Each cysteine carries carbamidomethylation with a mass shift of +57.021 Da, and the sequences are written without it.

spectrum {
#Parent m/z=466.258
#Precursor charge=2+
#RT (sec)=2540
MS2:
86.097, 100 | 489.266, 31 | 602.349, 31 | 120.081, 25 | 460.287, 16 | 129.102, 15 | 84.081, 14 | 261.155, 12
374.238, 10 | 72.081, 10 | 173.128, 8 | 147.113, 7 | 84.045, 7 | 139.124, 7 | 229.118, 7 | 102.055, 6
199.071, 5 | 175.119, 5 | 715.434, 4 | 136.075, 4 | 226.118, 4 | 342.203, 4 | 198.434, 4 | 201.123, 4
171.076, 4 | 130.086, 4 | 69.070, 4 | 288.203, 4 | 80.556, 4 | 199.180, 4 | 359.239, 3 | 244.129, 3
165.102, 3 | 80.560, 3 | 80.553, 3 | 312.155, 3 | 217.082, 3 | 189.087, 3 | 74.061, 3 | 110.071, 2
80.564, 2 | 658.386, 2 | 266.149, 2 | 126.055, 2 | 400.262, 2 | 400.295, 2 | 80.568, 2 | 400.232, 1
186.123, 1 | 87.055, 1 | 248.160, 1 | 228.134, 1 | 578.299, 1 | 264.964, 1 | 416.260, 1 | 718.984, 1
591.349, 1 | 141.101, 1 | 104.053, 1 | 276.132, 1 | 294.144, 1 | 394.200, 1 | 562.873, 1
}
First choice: ESIIDLNK [very strong, 99%]
PTMs: none
Chemical formula: C40H70N10O15
Cleavages seen: 6 of 7
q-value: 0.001
Protein: Family S9 non-peptidase homologue (S09 family) (G4V8R6)
Species: Schistosoma mansoni
Observed mass: 930.501 Da
Peaks accounted for: {"84.05": "E-H2O immonium", "84.08": "K-NH3 immonium", "86.10": "L/I immonium", "87.06": "N immonium", "102.06": "a1+", "129.10": "y1-H2O+", "130.09": "y1-NH3+", "147.11": "y1+", "173.13": "int(SI-CO)", "189.09": "a2+", "199.07": "b2-H2O+", "201.12": "int(SI)", "217.08": "b2+", "228.13": "int(LN)", "229.12": "int(ID)", "244.13": "y2-NH3+", "261.16": "y2+", "312.16": "b3-H2O+", "342.20": "int(IID)", "374.24": "y3+", "489.27": "y4+", "602.35": "y5+", "715.43": "y6+"}

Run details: Source organism: Schistosoma mansoni. Recorded for this sample: material: esophageal fragment of adult worm; time: adult, 45 days after mouse infection. Proteins were digested with trypsin. The instrument used was Q Exactive HF.